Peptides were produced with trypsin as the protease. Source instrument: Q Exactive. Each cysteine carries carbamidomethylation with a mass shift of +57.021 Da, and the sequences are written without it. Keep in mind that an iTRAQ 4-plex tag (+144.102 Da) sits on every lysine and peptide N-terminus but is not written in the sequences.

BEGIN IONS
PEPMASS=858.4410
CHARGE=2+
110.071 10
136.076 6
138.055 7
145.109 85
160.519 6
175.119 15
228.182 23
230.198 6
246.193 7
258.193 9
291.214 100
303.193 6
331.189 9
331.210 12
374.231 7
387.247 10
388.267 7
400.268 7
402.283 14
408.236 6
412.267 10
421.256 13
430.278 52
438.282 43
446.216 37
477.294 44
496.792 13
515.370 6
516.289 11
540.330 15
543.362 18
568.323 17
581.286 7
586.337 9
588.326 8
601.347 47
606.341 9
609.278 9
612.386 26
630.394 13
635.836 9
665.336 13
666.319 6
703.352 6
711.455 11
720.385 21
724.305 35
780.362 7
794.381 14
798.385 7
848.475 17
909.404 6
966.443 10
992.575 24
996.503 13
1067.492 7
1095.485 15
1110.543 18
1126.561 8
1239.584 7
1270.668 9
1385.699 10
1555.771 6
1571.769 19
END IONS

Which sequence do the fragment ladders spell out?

Given a precursor m/z of 858.4410 and a charge of 2+, the neutral mass equals 1714.867 Da.

The y series is read from the C-terminus and starts from water plus a proton (19.018):
y1 291.214: +272.196 = K(+144.10)
y2 477.294: +186.080 = W
y3 606.341: +129.047 = E
y4 720.385: +114.044 = N
y5 992.575: +272.190 = K(+144.10)
y7 1270.668: +278.093 = possibly D + Y, or F + M, or M + M(+15.99) (order not shown)
y8 1385.699: +115.031 = D
Beyond the last y ion, up to the whole peptide (MH+): 330.18 = W with the terminal +144.10

b series, reading in from the N-terminus, initial value a proton (1.007):
b1 331.189: +330.182 = W with the terminal +144.10
b2 446.216: +115.027 = D
b3 609.278: +163.062 = Y
b4 724.305: +115.027 = D
b5 996.503: +272.198 = K(+144.10)
b6 1110.543: +114.040 = N
b7 1239.584: +129.041 = E
Beyond the last b ion, up to the whole peptide (MH+, less water): 458.28 = possibly K(+144.10) + W (order not shown)

The spectrum matches WDYDKNEWK, whose calculated mass is 1714.868 Da.

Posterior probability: 99%
Fragment matches: 291.21 [y1+], 477.29 [y2+], 606.34 [y3+], 720.39 [y4+], 992.58 [y5+], 496.79 [y5++], 1270.67 [y7+], 635.84 [y7++], 1385.70 [y8+], 331.19 [b1+], 446.22 [b2+], 609.28 [b3+], 724.31 [b4+], 996.50 [b5+], 1110.54 [b6+], 1239.58 [b7+], 588.33 [y3-H2O+], 703.35 [y4-NH3+], 303.19 [a1+], 581.29 [a3+], 516.29 [internal KNE], 665.34 [internal YDKN], 666.32 [internal DYDK], 136.08 [Imm-Y], 145.11 [whole tag]